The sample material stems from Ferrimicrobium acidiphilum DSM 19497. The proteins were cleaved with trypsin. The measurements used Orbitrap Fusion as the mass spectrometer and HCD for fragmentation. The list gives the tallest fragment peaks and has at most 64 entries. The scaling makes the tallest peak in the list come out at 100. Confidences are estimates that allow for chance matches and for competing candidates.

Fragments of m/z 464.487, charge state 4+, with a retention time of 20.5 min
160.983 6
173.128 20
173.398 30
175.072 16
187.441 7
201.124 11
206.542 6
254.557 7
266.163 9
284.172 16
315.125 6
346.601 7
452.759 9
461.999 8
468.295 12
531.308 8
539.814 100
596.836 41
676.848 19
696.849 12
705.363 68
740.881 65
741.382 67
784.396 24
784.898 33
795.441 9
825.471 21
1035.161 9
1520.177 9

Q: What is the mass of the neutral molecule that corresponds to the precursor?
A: The calculation (m/z − 1.00728) × 4 returns 1853.919 Da.

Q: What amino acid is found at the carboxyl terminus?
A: Lysine, symbol K.

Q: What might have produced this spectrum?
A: LSSSAGC[+57.0215]NPRPPYALHK
Posterior probability: 99%

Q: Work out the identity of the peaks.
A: 173.128 -> a2 | 175.072 -> SS internal | 201.124 -> b2 | 266.163 -> y2-H2O | 284.172 -> y2 | 468.295 -> y4 | 539.814 -> y9 2+ | 596.836 -> y10 2+ | 676.848 -> y11 2+ | 696.849 -> y12-NH3 2+ | 705.363 -> y12 2+ | 740.881 -> y13 2+ | 741.382 -> y13 2+ isotope | 784.396 -> y14 2+ | 784.898 -> y14 2+ isotope | 825.471 -> y7

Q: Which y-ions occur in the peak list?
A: y2, y4, y7, y9, y10, y11, y12, y13 and y14.

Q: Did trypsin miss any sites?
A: It has none.

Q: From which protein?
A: WD40-like Beta Propeller Repeat protein (FEAC_03170, A0A0D8FXK3), residues 143 to 159.

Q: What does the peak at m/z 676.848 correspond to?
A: m/z 676.848: y11 2+, the last 11 residues (CNPRPPYALHK), charge 2+.